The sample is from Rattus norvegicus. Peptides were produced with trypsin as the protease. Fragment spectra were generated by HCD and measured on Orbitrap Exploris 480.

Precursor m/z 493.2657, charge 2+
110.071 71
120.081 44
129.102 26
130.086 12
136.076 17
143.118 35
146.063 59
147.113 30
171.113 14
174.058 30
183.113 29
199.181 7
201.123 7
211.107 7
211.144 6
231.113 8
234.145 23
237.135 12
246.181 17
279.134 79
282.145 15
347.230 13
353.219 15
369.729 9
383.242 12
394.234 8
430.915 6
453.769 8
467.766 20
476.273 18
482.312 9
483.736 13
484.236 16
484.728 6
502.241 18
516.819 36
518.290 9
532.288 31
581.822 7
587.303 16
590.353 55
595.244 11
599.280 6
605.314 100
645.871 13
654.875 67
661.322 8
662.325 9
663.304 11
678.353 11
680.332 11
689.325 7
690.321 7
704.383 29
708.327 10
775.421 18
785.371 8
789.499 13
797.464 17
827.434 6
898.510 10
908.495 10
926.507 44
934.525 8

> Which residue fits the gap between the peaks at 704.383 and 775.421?
The peaks are 71.038 apart, matching alanine (A) with residue mass 71.037.

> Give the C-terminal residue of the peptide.
Lysine, K.

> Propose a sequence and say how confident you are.
(pyro)-QVAVEELSK [99%]

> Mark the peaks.
y1-H2O: 129.102
y1-NH3: 130.086
y1: 147.113
a2: 183.113
b2: 211.107
y2: 234.145
b3: 282.145
y3: 347.230
y4: 476.273
y5-H2O: 587.303
y5: 605.314
y6: 704.383
y7: 775.421

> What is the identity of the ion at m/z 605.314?
The peak at m/z 605.314 is y5: the last 5 residues (EELSK), charge 1+.